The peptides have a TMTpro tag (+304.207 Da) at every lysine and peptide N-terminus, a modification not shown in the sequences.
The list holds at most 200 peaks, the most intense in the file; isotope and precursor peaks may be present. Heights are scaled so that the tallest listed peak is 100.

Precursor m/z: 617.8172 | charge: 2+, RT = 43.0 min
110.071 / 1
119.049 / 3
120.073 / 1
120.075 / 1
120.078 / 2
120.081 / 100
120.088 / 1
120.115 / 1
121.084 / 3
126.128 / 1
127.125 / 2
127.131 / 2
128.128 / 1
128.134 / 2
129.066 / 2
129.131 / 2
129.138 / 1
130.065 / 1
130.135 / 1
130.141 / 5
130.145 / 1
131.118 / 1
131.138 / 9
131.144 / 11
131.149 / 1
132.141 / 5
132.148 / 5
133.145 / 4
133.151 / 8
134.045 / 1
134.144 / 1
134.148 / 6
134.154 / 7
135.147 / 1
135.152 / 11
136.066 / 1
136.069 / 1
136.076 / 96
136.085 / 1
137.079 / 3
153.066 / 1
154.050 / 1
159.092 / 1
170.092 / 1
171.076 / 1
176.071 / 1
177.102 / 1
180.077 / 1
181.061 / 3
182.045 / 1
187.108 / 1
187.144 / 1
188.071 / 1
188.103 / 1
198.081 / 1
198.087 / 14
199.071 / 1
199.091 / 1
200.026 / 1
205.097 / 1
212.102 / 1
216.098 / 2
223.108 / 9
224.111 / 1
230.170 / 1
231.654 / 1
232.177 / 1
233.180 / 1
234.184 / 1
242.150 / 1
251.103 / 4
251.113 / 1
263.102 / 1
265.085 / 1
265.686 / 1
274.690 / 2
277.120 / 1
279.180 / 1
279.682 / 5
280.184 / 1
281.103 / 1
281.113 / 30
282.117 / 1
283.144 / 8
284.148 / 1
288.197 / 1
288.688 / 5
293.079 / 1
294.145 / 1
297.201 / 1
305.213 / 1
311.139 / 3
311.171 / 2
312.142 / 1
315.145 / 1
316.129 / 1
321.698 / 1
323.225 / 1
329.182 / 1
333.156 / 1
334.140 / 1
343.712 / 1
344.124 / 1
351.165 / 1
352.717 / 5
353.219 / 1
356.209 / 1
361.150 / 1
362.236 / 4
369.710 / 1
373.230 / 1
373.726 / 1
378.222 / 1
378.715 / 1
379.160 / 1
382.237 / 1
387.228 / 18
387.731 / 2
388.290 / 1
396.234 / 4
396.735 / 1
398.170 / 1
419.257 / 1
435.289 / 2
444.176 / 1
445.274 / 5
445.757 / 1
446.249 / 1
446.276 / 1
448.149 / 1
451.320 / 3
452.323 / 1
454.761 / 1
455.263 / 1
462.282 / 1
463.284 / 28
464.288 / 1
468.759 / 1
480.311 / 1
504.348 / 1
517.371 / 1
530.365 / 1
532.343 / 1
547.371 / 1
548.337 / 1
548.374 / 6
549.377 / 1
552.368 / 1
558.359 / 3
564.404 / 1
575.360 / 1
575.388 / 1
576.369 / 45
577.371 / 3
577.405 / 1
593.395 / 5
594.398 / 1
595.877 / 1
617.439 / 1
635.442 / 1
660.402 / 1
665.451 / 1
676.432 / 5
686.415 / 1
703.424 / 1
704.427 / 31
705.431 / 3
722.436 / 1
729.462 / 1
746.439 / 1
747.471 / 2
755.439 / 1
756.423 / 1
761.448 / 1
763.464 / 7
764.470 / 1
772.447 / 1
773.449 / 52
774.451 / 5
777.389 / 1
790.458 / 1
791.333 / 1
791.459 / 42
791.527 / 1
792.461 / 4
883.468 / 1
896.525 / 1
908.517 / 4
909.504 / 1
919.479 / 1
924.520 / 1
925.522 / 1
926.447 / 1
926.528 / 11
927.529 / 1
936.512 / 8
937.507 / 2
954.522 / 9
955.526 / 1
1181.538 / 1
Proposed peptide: GTLQSYFD 0.99
PTMs: only the fixed ones | Formula: C50[13C]7H84N10[15N]2O18 | Monoisotopic mass: 1233.6202 Da | Precursor error: -0.3 ppm | Intensity explained: 84% | Bonds covered: 6 of 7 | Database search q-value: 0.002 | Protein match: Glycine amidinotransferase, mitochondrial (Gatm, Q9D964) | Observed mass: 1233.620 Da | Order not shown by the fragments: F7-D8
Ions assigned: 281.113 = y_2; 444.176 = y_3; 362.236 = b_1; 463.284 = b_2; 576.369 = b_3; 704.427 = b_4; 791.459 = b_5; 954.522 = b_6; 263.102 = y_2-H2O; 445.274 = b_2-H2O; 558.359 = b_3-H2O; 686.415 = b_4-H2O; 773.449 = b_5-H2O; 936.512 = b_6-H2O; 435.289 = a_2; 548.374 = a_3; 676.432 = a_4; 763.464 = a_5; 926.528 = a_6; 188.103 = int. QS-CO; 198.087 = int. QS-H2O; 216.098 = int. QS; 223.108 = int. SY-CO; 242.150 = int. LQ; 251.103 = int. SY; 283.144 = int. YF-CO; 311.139 = int. YF; 311.171 = int. LQS-H2O; 329.182 = int. LQS; 361.150 = int. QSY-H2O; 379.160 = int. QSY; 398.170 = int. SYF; 120.081 = immonium F; 136.076 = immonium Y; 305.213 = intact tag; 126.128 = tag reporter; 127.125 = tag reporter; 127.131 = tag reporter; 128.128 = tag reporter; 128.134 = tag reporter; 129.131 = tag reporter; 129.138 = tag reporter; 130.135 = tag reporter; 130.141 = tag reporter; 130.145 = tag reporter; 131.138 = tag reporter; 131.144 = tag reporter; 131.149 = tag reporter; 132.141 = tag reporter; 132.148 = tag reporter; 133.145 = tag reporter; 133.151 = tag reporter; 134.144 = tag reporter; 134.148 = tag reporter; 134.154 = tag reporter; 135.147 = tag reporter; 135.152 = tag reporter; 121.084 = immonium F 13C; 137.079 = immonium Y 13C; 199.091 = int. QS-H2O 13C; 224.111 = int. SY-CO 13C; 282.117 = y_2 13C; 284.148 = int. YF-CO 13C; 312.142 = int. YF 13C; 446.276 = b_2-H2O 13C; 464.288 = b_2 13C; 549.377 = a_3 13C; 577.371 = b_3 13C; 705.431 = b_4 13C; 764.470 = a_5 13C; 774.451 = b_5-H2O 13C; 792.461 = b_5 13C; 927.529 = a_6 13C; 937.507 = b_6-H2O 13C; 955.526 = b_6 13C

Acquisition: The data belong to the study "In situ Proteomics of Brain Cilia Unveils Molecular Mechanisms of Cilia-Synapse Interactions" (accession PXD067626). Sample species: Mus musculus. Proximity biotinylation with an Arl13b-TurboID knock-in mouse was used to map the proteome of primary cilia in brain and compare it with kidney cilia. Streptavidin-enriched biotinylated proteins from TurboID and control tissues were quantified by multiplexed TMTpro proteomics after high-pH fractionation. Sample conditions: extract: streptavidin-enriched biotinylated proteins; fraction: fraction 4. Proteins were proteolysed with trypsin. Frag. method: HCD.